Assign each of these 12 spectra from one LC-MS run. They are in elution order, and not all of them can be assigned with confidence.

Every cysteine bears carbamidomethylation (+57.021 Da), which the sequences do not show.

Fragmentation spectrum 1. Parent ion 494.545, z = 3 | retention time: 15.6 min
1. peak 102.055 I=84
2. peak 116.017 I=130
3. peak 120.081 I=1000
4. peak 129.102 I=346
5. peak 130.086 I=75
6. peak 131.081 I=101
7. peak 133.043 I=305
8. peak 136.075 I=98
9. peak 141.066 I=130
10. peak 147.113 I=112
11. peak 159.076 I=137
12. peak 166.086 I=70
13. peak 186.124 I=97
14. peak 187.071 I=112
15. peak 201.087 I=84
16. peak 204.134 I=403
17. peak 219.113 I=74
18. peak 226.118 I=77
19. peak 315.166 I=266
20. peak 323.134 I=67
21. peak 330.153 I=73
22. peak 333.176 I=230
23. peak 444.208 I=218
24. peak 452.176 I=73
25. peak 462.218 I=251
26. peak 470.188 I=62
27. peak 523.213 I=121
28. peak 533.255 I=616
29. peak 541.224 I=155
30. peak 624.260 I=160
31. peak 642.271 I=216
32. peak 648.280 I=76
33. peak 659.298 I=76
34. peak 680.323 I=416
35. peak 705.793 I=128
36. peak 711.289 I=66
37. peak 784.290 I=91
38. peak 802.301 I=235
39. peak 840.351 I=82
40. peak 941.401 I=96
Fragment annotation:
147.113,y1 +K
204.134,y2 +G
333.176,y3 +E
462.218,y4 +E
533.255,y5 +A
680.323,y6 +F
840.351,y7 +C
941.401,y8 +T
648.280,y11^2 +D(-h2o)KE
705.793,y12^2 +D
187.071,b2 +AD
541.224,b5 +D(-h2o)KE
642.271,b6 +T
802.301,b7 +C
129.102,y1-H2O
130.086,y1-NH3
186.124,y2-H2O
315.166,y3-H2O
444.208,y4-H2O
523.213,b5-H2O
624.260,b6-H2O
784.290,b7-H2O
159.076,a2
201.087,internal AE
219.113,internal FA
226.118,internal D(-h2o)K
470.188,internal DD(-h2o)KE
102.055,immonium E
120.081,immonium F
133.043,immonium C(cam)
Assignment: ADD(-h2o)KETCFAEEGK (likely) / ADDKE(-h2o)TCFAEEGK (unlikely)
Too few site-determining ions to place the modification firmly.
From protein: Albumin (ALB, P02768)
Measured neutral mass: 1480.613 Da

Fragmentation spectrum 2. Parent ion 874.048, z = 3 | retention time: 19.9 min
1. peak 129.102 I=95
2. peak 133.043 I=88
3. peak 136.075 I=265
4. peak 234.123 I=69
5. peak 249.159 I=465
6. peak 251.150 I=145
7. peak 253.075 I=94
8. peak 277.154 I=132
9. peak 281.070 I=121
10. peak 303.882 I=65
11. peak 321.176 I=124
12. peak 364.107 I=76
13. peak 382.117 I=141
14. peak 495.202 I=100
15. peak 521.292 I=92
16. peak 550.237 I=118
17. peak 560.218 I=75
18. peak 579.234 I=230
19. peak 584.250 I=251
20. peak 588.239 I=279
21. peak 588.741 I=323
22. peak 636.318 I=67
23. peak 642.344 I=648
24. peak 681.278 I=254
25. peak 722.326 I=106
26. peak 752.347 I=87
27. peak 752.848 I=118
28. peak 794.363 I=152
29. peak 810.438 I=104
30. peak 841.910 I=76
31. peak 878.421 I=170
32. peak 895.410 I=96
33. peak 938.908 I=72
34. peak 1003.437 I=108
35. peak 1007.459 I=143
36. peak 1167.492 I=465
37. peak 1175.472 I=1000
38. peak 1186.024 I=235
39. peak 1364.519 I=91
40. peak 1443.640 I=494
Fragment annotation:
642.344,y6
938.908,y17^2
1003.437,y18^2 +E
129.102,y1-H2O
Assignment: NSGQN(deam)LEEDM(ox)GQSEQKADPPATEK (unlikely) / N(deam)SGQNLEEDM(ox)GQSEQKADPPATEK (unlikely) / NSGQ(deam)NLEEDM(ox)GQSEQKADPPATEK (unlikely)
Too few site-determining ions to place the modification firmly.
Measured neutral mass: 2619.122 Da

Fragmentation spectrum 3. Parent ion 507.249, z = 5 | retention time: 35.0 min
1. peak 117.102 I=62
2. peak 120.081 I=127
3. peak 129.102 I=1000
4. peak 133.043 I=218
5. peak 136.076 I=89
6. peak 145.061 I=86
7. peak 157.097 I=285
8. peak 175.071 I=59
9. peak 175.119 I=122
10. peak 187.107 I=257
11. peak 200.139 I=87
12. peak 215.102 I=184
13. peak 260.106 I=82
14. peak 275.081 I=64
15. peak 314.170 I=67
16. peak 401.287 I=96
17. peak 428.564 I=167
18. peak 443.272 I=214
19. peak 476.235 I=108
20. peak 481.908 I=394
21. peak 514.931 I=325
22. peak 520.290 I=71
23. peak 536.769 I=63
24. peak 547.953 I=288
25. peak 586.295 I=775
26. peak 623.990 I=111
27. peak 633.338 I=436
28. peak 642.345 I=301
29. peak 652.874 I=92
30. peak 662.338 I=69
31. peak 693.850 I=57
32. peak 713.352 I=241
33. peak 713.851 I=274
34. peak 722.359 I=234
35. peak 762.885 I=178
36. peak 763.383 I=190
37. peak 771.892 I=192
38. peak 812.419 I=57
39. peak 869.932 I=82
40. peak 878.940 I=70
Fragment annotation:
175.119,y1 +R
401.287,y3 +II
443.272,y7^2
642.345,y11^2
428.564,y11^3
722.359,y12^2 +C
481.908,y12^3
771.892,y13^2 +V
514.931,y13^3
547.953,y14^3 +V
878.940,y15^2 +D
586.295,y15^3
623.990,y16^3 +I
157.097,b2 +GV
520.290,y9-H2O^2
633.338,y11-H2O^2
713.352,y12-H2O^2
713.851,y12-NH3^2
762.885,y13-H2O^2
763.383,y13-NH3^2
812.419,y14-H2O^2
869.932,y15-H2O^2
129.102,a2
145.061,internal SG
187.107,internal VS
215.102,internal DV
260.106,internal VC
275.081,internal CN
314.170,internal DVV
133.043,immonium C(cam)
Assignment: GVSGSCNIDVVCPEGDGRRDIIR with an M+1 precursor (probable)
Modifications: only the fixed ones
Formula: C101H171N35O37S2
Calculated mass: 2530.2017 Da
From protein: Protease 1 (P15636)
Measured neutral mass: 2531.209 Da (M+1 peak)
Order not shown by the fragments: G1-V2, S3-N7, P13-D16, G17-D20

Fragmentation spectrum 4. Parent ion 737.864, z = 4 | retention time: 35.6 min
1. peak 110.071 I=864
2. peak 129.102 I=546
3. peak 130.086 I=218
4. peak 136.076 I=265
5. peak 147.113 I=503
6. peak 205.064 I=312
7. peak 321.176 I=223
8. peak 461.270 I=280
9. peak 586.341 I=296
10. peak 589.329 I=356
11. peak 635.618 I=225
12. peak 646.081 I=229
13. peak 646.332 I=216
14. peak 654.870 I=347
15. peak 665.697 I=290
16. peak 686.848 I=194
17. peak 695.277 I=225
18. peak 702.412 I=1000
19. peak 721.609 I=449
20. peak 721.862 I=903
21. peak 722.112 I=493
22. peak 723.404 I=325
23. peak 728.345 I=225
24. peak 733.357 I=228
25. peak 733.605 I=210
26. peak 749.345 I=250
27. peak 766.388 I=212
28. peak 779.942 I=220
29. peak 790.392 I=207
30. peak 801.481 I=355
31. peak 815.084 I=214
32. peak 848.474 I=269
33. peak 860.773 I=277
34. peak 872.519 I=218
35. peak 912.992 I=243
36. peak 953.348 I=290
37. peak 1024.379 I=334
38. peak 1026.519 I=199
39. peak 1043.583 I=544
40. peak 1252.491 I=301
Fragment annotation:
147.113,y1 +K
461.270,y4 +SQV
589.329,y5 +Q
702.412,y6 +L
801.481,y7 +V
872.519,y8 +A
1043.583,y10 +GN
586.341,y11^2 +K
654.870,y12^2 +H
723.404,y13^2 +H
779.942,y14^2 +L
848.474,y15^2 +H
912.992,y16^2 +E
665.697,y18^3 +AV
815.084,y22^3
860.773,y23^3 +H
205.064,b2 +GM(ox)
953.348,b8
1024.379,b9 +A
1252.491,b11 +VE
695.277,b12^2 +H
635.618,b16^3
749.345,b20^3
129.102,y1-H2O
130.086,y1-NH3
721.609,precursor-CH4SO^4
733.357,precursor-NH3^4
110.071,immonium H
136.076,immonium Y
721.862,precursor-CH4SO^4 M+1
722.112,precursor-CH4SO^4 M+2
733.605,precursor-NH3^4 M+1
Assignment: GM(ox)YHFDADAVEHLHHKGNAVLQSQVK with an M+1 precursor (confident)
Modifications: oxidation on M2
Formula: C129H195N39O39S
Calculated mass: 2946.4195 Da
From protein: Nebulette (NEBL, O76041)
Measured neutral mass: 2947.427 Da (M+1 peak)
Order not shown by the fragments: G1-M2, F5-D8, G17-N18, S23-V25

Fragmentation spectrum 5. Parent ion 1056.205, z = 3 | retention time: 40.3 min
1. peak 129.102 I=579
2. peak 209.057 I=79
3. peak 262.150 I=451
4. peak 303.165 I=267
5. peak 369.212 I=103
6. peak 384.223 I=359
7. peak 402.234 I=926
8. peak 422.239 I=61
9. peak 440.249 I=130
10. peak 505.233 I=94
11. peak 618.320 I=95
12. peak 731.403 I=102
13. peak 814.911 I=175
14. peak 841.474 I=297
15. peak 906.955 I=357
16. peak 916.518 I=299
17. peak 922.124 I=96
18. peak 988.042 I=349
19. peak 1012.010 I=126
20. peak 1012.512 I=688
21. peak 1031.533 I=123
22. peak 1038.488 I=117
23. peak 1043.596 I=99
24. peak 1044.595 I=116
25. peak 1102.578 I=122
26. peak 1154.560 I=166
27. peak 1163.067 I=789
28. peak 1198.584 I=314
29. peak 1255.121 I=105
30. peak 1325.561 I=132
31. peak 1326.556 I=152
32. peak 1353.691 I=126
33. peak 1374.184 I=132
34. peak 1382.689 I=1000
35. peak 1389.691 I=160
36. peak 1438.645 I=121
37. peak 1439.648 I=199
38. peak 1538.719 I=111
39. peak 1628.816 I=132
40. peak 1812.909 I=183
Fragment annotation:
262.150,y2 +SR
505.233,y4 +QD
618.320,y5 +I
731.403,y6 +L
916.518,y8 +GK
1031.533,y9 +D
1102.578,y10 +A
1389.691,y13 +SAE
1628.816,y16 +PAA
814.911,y16^2
1812.909,y18 +PS
906.955,y18^2
1163.067,y23^2
1198.584,y24^2 +A
1255.121,y25^2 +L
1382.689,y28^2 +PSA
303.165,b3 +SSK
402.234,b4 +V
841.474,b9
1353.691,b14
1154.560,y23-NH3^2
1374.184,y28-NH3^2
384.223,b4-H2O
369.212,internal PSAL
440.249,internal PSALA
Assignment: SSKVPSALAPASQEPSPAASAEADGKLIQDSR with an M+1 precursor (probable)
Modifications: none
Formula: C133H221N39O50
Calculated mass: 3164.5949 Da
From protein: Dynamin-1-like protein (DNM1L, O00429)
Measured neutral mass: 3165.593 Da (M+1 peak)
Order not shown by the fragments: S1-K3, P5-A7, P10-E14, P15-S16, P17-A19, S20-E22, G25-K26, Q29-D30, S31-R32

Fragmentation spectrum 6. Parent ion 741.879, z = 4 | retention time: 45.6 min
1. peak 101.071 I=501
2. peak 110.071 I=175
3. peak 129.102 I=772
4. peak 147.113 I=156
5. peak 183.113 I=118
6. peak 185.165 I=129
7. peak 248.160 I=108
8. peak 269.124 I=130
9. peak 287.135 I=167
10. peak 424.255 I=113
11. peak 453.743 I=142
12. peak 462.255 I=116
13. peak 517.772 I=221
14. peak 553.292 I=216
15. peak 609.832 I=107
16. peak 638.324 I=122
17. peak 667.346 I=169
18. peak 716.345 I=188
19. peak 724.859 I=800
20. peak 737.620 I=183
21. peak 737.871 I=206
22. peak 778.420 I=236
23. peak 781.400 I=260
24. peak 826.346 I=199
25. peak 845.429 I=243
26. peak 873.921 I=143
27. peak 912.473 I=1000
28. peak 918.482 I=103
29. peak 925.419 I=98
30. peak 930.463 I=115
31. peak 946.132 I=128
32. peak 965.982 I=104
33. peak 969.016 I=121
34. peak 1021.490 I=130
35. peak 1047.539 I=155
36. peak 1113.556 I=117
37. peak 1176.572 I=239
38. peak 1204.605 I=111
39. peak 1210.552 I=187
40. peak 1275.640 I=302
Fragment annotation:
147.113,y1 +K
462.255,y4 +SLS(fo)
918.482,y8
1047.539,y9 +E
1176.572,y10 +E
1275.640,y11 +V
638.324,y11^2
873.921,y15^2
930.463,y16^2 +L
965.982,y17^2 +A
946.132,y25^3
778.420,b7
453.743,b8^2 +Q
517.772,b9^2 +Q
553.292,b10^2 +A
609.832,b11^2 +L
667.346,b12^2 +D
724.859,b13^2 +D
781.400,b14^2 +L
845.429,b15^2 +Q
129.102,y1-H2O
1021.490,y18-NH3^2
183.113,b2-NH3
424.255,b4-NH3
716.345,b13-NH3^2
737.620,precursor-NH3^4
101.071,immonium Q
110.071,immonium H
737.871,precursor-NH3^4 M+1
Assignment: KALQEAHQQALDDLQVEEDKVNSLS(fo)K (possible) / KALQEAHQQALDDLQVEEDKVNS(fo)LSK (possible)
Too few site-determining ions to place the modification firmly.
From protein: Myosin-6 (MYH6, P13533)
Measured neutral mass: 2963.487 Da

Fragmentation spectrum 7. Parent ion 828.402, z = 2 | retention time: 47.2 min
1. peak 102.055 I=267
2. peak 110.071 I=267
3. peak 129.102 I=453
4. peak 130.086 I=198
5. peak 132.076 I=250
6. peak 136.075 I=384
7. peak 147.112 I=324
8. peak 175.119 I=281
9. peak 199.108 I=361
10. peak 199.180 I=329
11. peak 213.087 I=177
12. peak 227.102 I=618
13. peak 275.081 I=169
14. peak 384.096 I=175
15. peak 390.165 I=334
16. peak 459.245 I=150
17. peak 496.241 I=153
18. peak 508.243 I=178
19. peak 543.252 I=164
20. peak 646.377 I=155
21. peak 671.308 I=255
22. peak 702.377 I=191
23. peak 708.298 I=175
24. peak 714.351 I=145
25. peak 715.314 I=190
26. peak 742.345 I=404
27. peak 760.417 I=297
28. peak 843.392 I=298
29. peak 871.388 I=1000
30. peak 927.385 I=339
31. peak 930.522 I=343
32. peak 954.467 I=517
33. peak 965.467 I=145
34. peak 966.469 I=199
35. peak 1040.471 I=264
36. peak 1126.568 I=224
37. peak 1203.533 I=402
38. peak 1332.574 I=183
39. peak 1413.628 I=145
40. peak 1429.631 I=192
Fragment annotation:
147.112,y1 +K
508.243,y4 +TME
927.385,y7 +SNW(diox)
1040.471,y8 +L
1203.533,y9 +Y
1332.574,y10 +E
1429.631,y11 +P
715.314,y11^2
129.102,y1-H2O
130.086,y1-NH3
390.165,y3-NH3
708.298,y5-H2O
199.180,a2
102.055,immonium E
136.075,immonium Y
Assignment: ILPEYLSNW(diox)TMEK (probable)
Modifications: dioxidation on W9
Formula: C75H114N16O24S
Calculated mass: 1654.7913 Da
From protein: Apoptosis-inducing factor 1, mitochondrial (AIFM1, O95831)
Measured neutral mass: 1654.789 Da
Order not shown by the fragments: S7-W9, T10-E12

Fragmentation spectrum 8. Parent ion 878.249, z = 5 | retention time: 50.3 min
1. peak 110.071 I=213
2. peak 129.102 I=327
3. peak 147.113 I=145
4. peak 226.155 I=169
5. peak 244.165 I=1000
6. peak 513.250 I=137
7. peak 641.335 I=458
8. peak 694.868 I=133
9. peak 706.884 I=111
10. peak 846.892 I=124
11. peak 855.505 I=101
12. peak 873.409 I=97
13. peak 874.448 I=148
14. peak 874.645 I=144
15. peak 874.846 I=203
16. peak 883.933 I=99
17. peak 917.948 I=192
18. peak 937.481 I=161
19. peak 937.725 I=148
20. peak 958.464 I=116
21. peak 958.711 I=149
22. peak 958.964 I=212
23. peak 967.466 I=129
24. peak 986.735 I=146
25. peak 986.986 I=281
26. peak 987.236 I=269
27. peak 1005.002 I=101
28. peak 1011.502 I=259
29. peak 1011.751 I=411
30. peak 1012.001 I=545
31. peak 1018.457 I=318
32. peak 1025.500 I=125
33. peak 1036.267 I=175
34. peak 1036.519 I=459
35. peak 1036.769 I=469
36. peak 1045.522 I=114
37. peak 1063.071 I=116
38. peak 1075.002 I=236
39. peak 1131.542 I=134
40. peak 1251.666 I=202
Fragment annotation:
147.113,y1 +K
244.165,y2 +P
855.505,y7
1045.522,y26^3
641.335,b6
1025.500,b10
513.250,b10^2
1251.666,b12 +LL
694.868,b13^2 +H
1018.457,b18^2
1075.002,b19^2 +L
1131.542,b20^2 +I
129.102,y1-H2O
226.155,y2-H2O
874.448,precursor-NH3^5
110.071,immonium H
874.645,precursor-NH3^5 M+1
874.846,precursor-NH3^5 M+2
Assignment: IAGRQDPGTELLHCENEDLICFKDIKPAATHHYLVVPK with an M+2 precursor (probable)
Modifications: only the fixed ones
Formula: C194H306N54O58S2
Calculated mass: 4384.2096 Da
From protein: Adenosine 5'-monophosphoramidase HINT3 (HINT3, Q9NQE9)
Measured neutral mass: 4386.209 Da (M+2 peak)
Order not shown by the fragments: I1-D6, P7-E10, C14-D18, C21-H31, H32-V36

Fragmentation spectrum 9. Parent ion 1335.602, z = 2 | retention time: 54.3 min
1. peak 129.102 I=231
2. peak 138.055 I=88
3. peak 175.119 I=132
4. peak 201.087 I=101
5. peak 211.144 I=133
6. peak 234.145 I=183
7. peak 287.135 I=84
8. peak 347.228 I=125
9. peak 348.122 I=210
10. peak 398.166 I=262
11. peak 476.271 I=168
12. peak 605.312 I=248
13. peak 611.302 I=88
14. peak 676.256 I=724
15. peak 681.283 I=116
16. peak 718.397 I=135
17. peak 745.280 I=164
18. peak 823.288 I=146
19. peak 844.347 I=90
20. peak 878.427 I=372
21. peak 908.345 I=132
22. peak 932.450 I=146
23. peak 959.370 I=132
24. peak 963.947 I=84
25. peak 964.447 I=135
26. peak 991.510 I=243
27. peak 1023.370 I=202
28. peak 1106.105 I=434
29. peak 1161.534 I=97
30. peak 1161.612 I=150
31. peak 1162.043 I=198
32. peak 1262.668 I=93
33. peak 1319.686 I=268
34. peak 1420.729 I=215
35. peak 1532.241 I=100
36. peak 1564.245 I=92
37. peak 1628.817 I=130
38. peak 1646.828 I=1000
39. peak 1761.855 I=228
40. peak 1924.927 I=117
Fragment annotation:
234.145,y2 +SK
347.228,y3 +L
476.271,y4 +E
605.312,y5 +E
718.397,y6 +I
878.427,y7 +C
991.510,y8 +L
1161.612,y10 +GL
1262.668,y11 +T
1319.686,y12 +G
1420.729,y13 +T
1646.828,y15 +PE
1761.855,y16 +D
1924.927,y17 +Y
1161.534,y21^2
201.087,b2 +AE
348.122,b3 +M(ox)
745.280,b7
908.345,b8 +Y
1023.370,b9 +D
129.102,y1-H2O
1628.817,y15-H2O
681.283,b7-CH4SO
844.347,b8-CH4SO
959.370,b9-CH4SO
398.166,internal PDGQ
676.256,internal PDGQYD
1162.043,y21^2 M+1
Assignment: AEM(ox)PDGQYDPETGTGLLCIEELSK with an M+1 precursor (confident)
Modifications: oxidation on M3
Formula: C112H177N27O44S2
Calculated mass: 2668.1884 Da
From protein: Myomesin-3 (MYOM3, Q5VTT5)
Measured neutral mass: 2669.189 Da (M+1 peak)
Order not shown by the fragments: A1-E2, P4-Q7, P10-E11, G15-L16, S23-K24

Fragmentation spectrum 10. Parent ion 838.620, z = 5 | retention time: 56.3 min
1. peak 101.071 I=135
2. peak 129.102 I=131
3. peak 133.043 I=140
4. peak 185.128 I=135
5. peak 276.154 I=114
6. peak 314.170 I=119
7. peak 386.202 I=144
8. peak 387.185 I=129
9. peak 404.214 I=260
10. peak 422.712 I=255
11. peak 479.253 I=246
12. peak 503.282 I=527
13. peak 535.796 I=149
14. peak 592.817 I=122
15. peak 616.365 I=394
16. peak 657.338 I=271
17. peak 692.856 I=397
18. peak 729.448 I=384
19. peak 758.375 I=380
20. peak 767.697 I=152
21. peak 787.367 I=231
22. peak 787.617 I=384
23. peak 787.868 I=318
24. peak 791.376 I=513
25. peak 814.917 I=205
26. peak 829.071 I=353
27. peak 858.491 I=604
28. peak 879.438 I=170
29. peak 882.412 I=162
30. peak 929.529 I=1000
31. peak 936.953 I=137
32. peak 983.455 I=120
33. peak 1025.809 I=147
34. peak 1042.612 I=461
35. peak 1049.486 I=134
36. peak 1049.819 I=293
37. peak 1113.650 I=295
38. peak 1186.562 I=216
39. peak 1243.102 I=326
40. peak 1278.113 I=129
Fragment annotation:
276.154,y2 +EK
404.214,y3 +Q
503.282,y4 +V
616.365,y5 +I
729.448,y6 +L
858.491,y7 +E
929.529,y8 +A
1042.612,y9 +L
1113.650,y10 +A
422.712,b7^2
479.253,b8^2 +I
535.796,b9^2 +I
592.817,b10^2 +N
657.338,b11^2 +E
692.856,b12^2 +A
758.375,b13^2 +M
814.917,b14^2 +L
879.438,b15^2 +E
936.953,b16^2 +D
767.697,b20^3
1186.562,b21^2 +A
791.376,b21^3
1243.102,b22^2 +L
829.071,b22^3
882.412,b23^3 +C
1025.809,b28^3
1049.486,b29^3 +A
129.102,y1-H2O
386.202,y3-H2O
387.185,y3-NH3
185.128,internal AL
314.170,internal LAE
101.071,immonium Q
133.043,immonium C(cam)
1049.819,b29^3 M+1
Assignment: DGQRHHLIINEAMLEDAGHYALCTSGGQALAELIVQEK with an M+1 precursor (confident)
Modifications: only the fixed ones
Formula: C179H287N53O59S2
Calculated mass: 4187.0528 Da
From protein: Myosin-binding protein C, cardiac-type (MYBPC3, Q14896)
Measured neutral mass: 4188.064 Da (M+1 peak)
Order not shown by the fragments: D1-L7, A17-Y20, T24-Q28, E37-K38

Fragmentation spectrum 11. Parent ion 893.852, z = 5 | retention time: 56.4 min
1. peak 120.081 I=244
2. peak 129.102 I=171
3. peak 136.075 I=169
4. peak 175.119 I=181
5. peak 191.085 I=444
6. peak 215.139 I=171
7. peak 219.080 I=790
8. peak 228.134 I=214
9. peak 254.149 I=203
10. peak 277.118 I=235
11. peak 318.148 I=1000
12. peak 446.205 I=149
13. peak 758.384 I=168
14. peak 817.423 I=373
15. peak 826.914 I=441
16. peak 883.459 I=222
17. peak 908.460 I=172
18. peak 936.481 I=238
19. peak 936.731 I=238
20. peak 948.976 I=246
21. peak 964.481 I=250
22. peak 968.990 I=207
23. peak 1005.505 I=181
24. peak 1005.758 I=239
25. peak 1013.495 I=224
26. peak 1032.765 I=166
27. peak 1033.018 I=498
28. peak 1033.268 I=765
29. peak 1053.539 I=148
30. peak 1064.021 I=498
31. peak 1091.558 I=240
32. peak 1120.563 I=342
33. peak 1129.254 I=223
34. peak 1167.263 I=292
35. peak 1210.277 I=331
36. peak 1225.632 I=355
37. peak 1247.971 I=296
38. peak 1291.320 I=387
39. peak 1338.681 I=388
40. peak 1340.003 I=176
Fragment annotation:
175.119,y1 +R
758.384,y13^2
826.914,y14^2 +H
883.459,y15^2 +I
948.976,y16^2 +M
1013.495,y17^2 +E
1064.021,y18^2 +T
1120.563,y19^2 +L
1225.632,y21^2 +PL
817.423,y21^3
1338.681,y23^2 +PE
1167.263,y30^3
1210.277,y31^3 +E
1247.971,y32^3 +L
1340.003,y34^3 +FE
219.080,b2 +M(ox)A
318.148,b3 +V
446.205,b4 +Q
908.460,y8-NH3
254.149,b3-CH4SO
191.085,a2
215.139,internal LT
228.134,internal VQ
277.118,internal FE
120.081,immonium F
136.075,immonium Y
Assignment: M(ox)AVQFELEDLNLRPDPEPLLTEMIHEAAYRENTVGLHR with an M+2 precursor (probable)
Modifications: oxidation on M1
Formula: C195H308N54O62S2
Calculated mass: 4462.2050 Da
From protein: Mitochondrial-processing peptidase subunit alpha (PMPCA, Q10713)
Measured neutral mass: 4464.224 Da (M+2 peak)
Order not shown by the fragments: M1-A2, F5-E6, D9-D15, P16-E17, P18-L19, E26-H37

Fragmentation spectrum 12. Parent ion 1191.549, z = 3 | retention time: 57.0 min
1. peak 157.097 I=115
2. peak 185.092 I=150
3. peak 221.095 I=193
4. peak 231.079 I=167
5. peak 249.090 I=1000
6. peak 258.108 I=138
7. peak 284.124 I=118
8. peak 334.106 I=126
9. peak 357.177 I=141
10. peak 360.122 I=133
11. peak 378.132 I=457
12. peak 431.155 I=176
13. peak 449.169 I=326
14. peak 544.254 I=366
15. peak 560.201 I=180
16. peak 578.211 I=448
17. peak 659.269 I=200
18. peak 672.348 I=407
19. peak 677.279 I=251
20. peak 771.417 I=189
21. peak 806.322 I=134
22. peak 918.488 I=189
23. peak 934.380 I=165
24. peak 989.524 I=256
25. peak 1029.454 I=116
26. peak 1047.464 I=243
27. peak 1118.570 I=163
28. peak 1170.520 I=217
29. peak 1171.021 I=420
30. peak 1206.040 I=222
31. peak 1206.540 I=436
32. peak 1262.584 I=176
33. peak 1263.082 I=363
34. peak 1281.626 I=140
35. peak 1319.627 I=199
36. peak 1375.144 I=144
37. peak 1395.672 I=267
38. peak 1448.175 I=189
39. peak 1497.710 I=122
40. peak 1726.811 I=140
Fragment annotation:
544.254,y5
672.348,y6 +K
771.417,y7 +V
918.488,y8 +F
989.524,y9 +A
1118.570,y10 +E
1281.626,y11 +Y
1395.672,y12 +N
1170.520,y21^2
1206.040,y22^2 +A
1262.584,y23^2 +L
249.090,b2 +M(ox)T
378.132,b3 +E
449.169,b4 +A
578.211,b5 +E
677.279,b6 +V
806.322,b7 +E
934.380,b8 +Q
1047.464,b9 +L
185.092,b2-CH4SO
231.079,b2-H2O
360.122,b3-H2O
431.155,b4-H2O
560.201,b5-H2O
659.269,b6-H2O
1029.454,b9-H2O
221.095,a2
258.108,internal EQ
357.177,internal VEQ
1171.021,y21^2 M+1
1206.540,y22^2 M+1
1263.082,y23^2 M+1
Assignment: M(ox)TEAEVEQLLAGQEDANGCINYEAFVKHIMSG with an M+2 precursor (possible) / M(ox)TEAEVEQLLAGQEDAN(deam)GCINYEAFVKHIMSG with an M+1 precursor (unlikely)
Either deamidation, or the instrument picked a heavier isotope.
From protein: Myosin light chain 4 (MYL4, P12829)
Measured neutral mass: 3571.625 Da (M+2 peak)

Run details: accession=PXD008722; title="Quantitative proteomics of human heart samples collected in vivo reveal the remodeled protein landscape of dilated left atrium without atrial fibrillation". The sample is from Homo sapiens. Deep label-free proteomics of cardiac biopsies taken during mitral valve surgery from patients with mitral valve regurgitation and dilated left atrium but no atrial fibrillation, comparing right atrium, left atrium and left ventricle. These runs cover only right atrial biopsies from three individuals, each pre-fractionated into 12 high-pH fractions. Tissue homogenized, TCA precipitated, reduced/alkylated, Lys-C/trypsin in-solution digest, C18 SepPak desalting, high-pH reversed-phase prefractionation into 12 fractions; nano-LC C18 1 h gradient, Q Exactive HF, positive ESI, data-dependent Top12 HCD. The sample: material: right atrium biopsy; clinical group: mitral valve regurgitation; fraction: 4. Proteolysis was carried out with trypsin. Ions fragmented via HCD.